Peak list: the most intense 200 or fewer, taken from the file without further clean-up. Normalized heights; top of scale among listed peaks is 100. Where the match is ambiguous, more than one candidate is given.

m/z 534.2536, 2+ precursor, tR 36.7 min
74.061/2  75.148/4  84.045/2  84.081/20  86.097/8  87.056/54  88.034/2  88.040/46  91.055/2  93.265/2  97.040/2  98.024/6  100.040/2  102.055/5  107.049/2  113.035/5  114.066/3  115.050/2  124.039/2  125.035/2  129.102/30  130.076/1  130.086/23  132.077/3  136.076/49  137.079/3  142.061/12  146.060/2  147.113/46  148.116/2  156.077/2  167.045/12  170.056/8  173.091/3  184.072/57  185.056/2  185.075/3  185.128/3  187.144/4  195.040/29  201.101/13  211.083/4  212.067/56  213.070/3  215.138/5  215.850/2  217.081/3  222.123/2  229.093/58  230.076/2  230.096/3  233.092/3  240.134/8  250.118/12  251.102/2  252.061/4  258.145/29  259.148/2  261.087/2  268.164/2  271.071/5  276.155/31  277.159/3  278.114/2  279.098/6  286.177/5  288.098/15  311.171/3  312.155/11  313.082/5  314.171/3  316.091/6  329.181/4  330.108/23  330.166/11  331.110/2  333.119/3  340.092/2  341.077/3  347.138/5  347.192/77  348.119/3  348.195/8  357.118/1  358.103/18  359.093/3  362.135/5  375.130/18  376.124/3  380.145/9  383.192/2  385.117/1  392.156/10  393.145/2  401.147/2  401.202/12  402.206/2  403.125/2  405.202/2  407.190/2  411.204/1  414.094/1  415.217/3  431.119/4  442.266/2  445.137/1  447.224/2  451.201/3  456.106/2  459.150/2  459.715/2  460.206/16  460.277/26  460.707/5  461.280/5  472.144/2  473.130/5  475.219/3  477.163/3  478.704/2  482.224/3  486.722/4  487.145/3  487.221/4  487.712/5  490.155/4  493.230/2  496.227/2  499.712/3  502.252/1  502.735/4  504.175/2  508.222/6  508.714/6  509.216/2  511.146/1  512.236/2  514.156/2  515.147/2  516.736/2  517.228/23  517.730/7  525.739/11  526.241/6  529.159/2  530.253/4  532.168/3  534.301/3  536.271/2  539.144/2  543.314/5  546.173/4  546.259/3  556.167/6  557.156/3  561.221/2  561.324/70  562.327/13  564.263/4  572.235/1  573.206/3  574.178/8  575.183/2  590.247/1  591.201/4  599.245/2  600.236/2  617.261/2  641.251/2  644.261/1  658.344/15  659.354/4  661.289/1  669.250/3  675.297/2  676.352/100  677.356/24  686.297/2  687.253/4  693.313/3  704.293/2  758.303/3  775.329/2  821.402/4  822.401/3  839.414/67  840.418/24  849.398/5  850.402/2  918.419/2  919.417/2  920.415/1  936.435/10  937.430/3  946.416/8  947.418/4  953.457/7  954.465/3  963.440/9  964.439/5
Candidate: NNYDTLAEK (confidence 0.99)
Formula: C45H70N12O18
Explained intensity: 66%
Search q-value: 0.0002
Source protein: Uncharacterized protein (PBR_1730, D8DW09)
Protein positions: 567-575
Neutral mass: 1066.493 Da
Fragment ions: 676.352 [y6] | 347.192 [y3] | 561.324 [y5] | 839.414 [y7] | 229.093 [b2] | 212.067 [b2-NH3] | 87.056 [a1] | 136.076 [imm(Y)] | 147.113 [y1] | 88.040 [imm(D)] | 276.155 [y2] | 129.102 [y1-H2O] | 258.145 [y2-H2O] | 460.277 [y4] | 840.418 [y7 isotope] | 677.356 [y6 isotope] | 130.086 [y1-NH3] | 84.081 [imm(K-NH3)] | 375.130 [b3-NH3] | 658.344 [y6-H2O] | 201.101 [a2] | 562.327 [y5 isotope] | 250.118 [int NY-CO] | 401.202 [int DTLA] | 330.166 [y3-NH3] | 525.739 [p-NH3++] | 392.156 [b3] | 936.435 [y8-NH3] | 380.145 [int YDT] | 86.097 [imm(L/I)] | 348.195 [y3 isotope] | 953.457 [y8] | 279.098 [int YD] | 526.241 [p-NH3++ isotope] | 215.138 [int TL] | 543.314 [y5-H2O] | 461.280 [y4 isotope] | 286.177 [int TLA] | 102.055 [imm(E)] | 362.135 [int YDT-H2O] | 211.083 [b2-H2O] | 187.144 [int TL-CO] | 591.201 [b5-NH3] | 490.155 [b4-NH3] | 329.181 [y3-H2O] | 821.402 [y7-H2O] | 277.159 [y2 isotope] | 314.171 [int LAE] | 954.465 [y8 isotope] | 217.081 [int DT] | 822.401 [y7-H2O isotope] | 185.128 [int LA] | 137.079 [imm(Y) isotope] | 415.217 [int TLAE] | 213.070 [b2-NH3 isotope] | 230.096 [b2 isotope] | 278.114 [int NY] | 493.230 [int YDTL] | 84.045 [imm(E-H2O)] | 442.266 [y4-H2O] | 251.102 [int YD-CO] | 775.329 [b7-NH3] | 74.061 [imm(T)] | 402.206 [int DTLA isotope] | 259.148 [y2-H2O isotope] | 148.116 [y1 isotope] | 268.164 [int TLA-H2O] | 704.293 [b6-NH3] | 411.204 [y7-H2O++]

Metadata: The sample comes from Segatella baroniae B14. Conditions of this sample: strain: B14; material: cells; medium: M2-B. Digestion protease: trypsin. MS/MS on Q Exactive HF, fragmentation by HCD.